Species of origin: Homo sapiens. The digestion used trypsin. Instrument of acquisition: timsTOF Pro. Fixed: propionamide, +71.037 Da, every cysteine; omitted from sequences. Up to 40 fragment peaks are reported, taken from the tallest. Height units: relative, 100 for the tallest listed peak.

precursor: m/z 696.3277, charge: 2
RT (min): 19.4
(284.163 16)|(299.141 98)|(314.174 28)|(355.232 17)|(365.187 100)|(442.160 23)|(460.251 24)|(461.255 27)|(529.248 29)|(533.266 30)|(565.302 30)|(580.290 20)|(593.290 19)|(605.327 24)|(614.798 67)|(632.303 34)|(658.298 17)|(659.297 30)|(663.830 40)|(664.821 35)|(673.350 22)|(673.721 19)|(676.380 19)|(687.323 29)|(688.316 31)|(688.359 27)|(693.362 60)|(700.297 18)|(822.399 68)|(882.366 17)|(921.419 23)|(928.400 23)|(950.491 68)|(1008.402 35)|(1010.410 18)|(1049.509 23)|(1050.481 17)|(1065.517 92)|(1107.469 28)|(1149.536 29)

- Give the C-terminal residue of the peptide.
  Lysine (K).

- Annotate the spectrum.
  365.187 y3 +SMK
565.302 y5 +TV
693.362 y6 +Q
822.399 y7 +E
950.491 y8 +K
1065.517 y9 +D
533.266 y9 2+
614.798 y10 2+ +Y
442.160 b3 +YYD
928.400 b7
299.141 a2
687.323 precursor-H2O 2+

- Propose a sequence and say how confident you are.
    YYDKEQTVSMK (confident, 99%)

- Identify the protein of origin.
  Carbonic anhydrase 4 (CA4, P22748), residues 257 to 267.

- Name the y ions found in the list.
  y3, y5, y6, y7, y8, y9 and y10.